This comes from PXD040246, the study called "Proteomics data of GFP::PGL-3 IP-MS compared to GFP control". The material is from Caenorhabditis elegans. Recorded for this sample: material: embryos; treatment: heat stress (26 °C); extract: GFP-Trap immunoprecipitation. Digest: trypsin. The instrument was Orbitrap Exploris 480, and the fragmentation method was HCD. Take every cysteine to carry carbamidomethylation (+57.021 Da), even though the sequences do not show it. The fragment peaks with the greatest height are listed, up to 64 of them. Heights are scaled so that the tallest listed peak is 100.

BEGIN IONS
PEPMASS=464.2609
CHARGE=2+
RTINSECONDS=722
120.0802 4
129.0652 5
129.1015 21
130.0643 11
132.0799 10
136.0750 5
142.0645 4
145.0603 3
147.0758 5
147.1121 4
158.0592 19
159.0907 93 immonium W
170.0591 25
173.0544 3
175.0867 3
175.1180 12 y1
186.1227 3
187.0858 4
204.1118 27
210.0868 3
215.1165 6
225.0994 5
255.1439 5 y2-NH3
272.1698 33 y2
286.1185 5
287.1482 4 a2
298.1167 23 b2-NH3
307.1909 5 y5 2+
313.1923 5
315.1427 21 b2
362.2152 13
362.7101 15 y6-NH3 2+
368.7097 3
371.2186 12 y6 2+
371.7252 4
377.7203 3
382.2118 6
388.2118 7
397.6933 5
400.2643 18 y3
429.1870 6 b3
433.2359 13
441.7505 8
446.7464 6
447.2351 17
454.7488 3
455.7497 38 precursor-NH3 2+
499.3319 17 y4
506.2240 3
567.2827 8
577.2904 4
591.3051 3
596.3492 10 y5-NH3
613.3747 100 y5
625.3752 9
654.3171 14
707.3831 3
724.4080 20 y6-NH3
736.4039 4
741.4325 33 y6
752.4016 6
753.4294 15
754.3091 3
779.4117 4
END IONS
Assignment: WQNVKPR 0.99
Modifications: none; Molecular formula: C42H66N14O10; Calculated monoisotopic mass: 926.5086 Da; Precursor error: -1.5 ppm; Bonds covered: 6 of 6; Protein's organism: Caenorhabditis elegans; Residues whose order the peaks leave open: none